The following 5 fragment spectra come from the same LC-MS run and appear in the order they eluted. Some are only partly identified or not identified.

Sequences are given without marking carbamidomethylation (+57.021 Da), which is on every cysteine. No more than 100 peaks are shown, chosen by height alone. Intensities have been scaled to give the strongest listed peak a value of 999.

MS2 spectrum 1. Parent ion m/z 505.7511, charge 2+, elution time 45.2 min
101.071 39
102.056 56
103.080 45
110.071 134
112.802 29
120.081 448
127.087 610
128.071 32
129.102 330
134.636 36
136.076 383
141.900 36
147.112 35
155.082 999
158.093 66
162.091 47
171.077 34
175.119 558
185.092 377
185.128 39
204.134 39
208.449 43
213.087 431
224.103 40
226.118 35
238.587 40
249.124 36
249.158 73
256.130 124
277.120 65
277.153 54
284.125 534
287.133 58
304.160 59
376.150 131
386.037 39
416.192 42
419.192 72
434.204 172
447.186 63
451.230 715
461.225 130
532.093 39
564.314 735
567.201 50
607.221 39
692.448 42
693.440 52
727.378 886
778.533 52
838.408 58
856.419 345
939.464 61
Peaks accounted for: y1 at 175.119 | y2 at 304.160 | y3 at 451.230 | y4 at 564.314 | y5 at 727.378 | y6 at 856.419 | b2 at 155.082 | b3 at 284.125 | b4 at 447.186 | y1-NH3 at 158.093 | y2-NH3 at 287.133 | y3-NH3 at 434.204 | y6-H2O at 838.408 | a2 at 127.087 | a3 at 256.130 | a4 at 419.192 | internal-FE-CO at 249.124 | internal-YI-CO at 249.158 | internal-FE at 277.120 | internal-YI at 277.153 | Imm-E at 102.056 | Imm-F at 120.081 | Imm-Y at 136.076
Sequence: [+26.0157]-AGEYIFER (fair, 80%); anything else (speculative, 20%)

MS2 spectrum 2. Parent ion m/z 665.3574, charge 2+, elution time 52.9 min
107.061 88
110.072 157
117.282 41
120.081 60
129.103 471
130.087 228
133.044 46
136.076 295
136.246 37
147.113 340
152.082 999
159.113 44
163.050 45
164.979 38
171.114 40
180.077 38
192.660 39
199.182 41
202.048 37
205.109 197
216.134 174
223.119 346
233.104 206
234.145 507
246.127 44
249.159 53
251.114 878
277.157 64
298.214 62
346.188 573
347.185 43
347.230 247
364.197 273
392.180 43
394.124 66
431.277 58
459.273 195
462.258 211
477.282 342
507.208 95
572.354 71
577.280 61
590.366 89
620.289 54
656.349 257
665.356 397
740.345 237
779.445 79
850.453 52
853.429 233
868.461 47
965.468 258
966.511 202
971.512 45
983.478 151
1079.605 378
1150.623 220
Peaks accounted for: y1 at 147.113 | y2 at 234.145 | y3 at 347.230 | y4 at 462.258 | y5 at 577.280 | y6 at 740.345 | y7 at 853.429 | y8 at 966.511 | y9 at 1079.605 | y10 at 1150.623 | b1 at 180.077 | b2 at 251.114 | b3 at 364.197 | b4 at 477.282 | b5 at 590.366 | b7 at 868.461 | b8 at 983.478 | y1-H2O at 129.103 | y1-NH3 at 130.087 | y2-H2O at 216.134 | b2-H2O at 233.104 | b3-H2O at 346.188 | b4-H2O at 459.273 | b5-H2O at 572.354 | b7-H2O at 850.453 | b8-H2O at 965.468 | a1 at 152.082 | a2 at 223.119 | precursor-H2O 2+ at 656.349 | precursor 2+ at 665.356 | internal-IY-CO at 249.159 | internal-IY at 277.157 | internal-ALI at 298.214 | internal-IYD at 392.180 | internal-YDD at 394.124 | internal-IYDD at 507.208 | Imm-H at 110.072 | Imm-Y at 136.076
Sequence: [+42.0106]-HALIIYDDLSK (good, 85%); anything else (speculative, 15%)
Modified residues: acetylation on the N-terminus
Bonds covered: 10 of 10
Organism: Homo sapiens

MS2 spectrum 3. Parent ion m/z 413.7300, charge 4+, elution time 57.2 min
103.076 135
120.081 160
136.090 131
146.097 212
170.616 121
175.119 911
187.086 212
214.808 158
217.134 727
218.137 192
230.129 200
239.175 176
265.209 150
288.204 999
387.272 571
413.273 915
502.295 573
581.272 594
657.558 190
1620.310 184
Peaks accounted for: y1 at 175.119 | y2 at 288.204 | y3 at 387.272 | y4 at 502.295 | y2-NH3 2+ at 136.090 | a2 at 230.129
Sequence: AWEHIKELAADVLR picked at isotope +1 (good, 90%)
Modified residues: none
Bonds covered: 4 of 13
Organism: Homo sapiens

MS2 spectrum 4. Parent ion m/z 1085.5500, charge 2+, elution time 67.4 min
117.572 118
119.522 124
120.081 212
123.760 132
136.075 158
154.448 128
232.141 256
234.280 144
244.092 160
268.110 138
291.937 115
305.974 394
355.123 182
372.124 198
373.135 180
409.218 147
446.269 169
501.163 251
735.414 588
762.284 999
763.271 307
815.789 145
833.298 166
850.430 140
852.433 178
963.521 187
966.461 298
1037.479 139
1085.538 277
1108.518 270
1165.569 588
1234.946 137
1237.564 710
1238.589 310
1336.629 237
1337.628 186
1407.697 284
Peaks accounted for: y3 at 409.218 | y6 at 735.414 | y7 at 850.430 | y8 at 963.521 | y10 at 1165.569 | precursor 2+ at 1085.538 | Imm-F at 120.081 | Imm-Y at 136.075
Sequence: NSQSYIQAISDLN[+0.9840]NLVFSR (fair, 80%); anything else (speculative, 20%)

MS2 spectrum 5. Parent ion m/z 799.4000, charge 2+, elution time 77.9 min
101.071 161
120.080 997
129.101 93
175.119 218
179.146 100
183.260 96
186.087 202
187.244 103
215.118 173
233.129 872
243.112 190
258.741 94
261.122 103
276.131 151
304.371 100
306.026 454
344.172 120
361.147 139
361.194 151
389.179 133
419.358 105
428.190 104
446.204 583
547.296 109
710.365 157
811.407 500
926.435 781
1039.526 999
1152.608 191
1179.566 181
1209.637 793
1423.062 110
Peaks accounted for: y1 at 175.119 | y2 at 361.194 | y4 at 547.296 | y5 at 710.365 | y6 at 811.407 | y7 at 926.435 | y8 at 1039.526 | y9 at 1152.608 | y10 at 1209.637 | b2 at 261.122 | b3 at 389.179 | b4 at 446.204 | y2-NH3 at 344.172 | b2-H2O at 243.112 | b4-H2O at 428.190 | a2 at 233.129 | internal-QG at 186.087 | Imm-Q at 101.071 | Imm-F at 120.080
Sequence: [+42.0106]-AFQGLLDTYSVWR (good, 85%); anything else (speculative, 15%)
Modified residues: acetylation on the N-terminus
Bonds covered: 10 of 12
Organism: Homo sapiens

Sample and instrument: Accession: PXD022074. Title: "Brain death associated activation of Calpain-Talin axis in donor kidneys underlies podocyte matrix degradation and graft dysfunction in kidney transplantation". The sample was prepared from Homo sapiens. Sample details: run type: fraction series; material: kidney cortex biopsy, pooled; fraction: gel slice 13. Digestion: trypsin. Acquisition instrument: Q Exactive HF.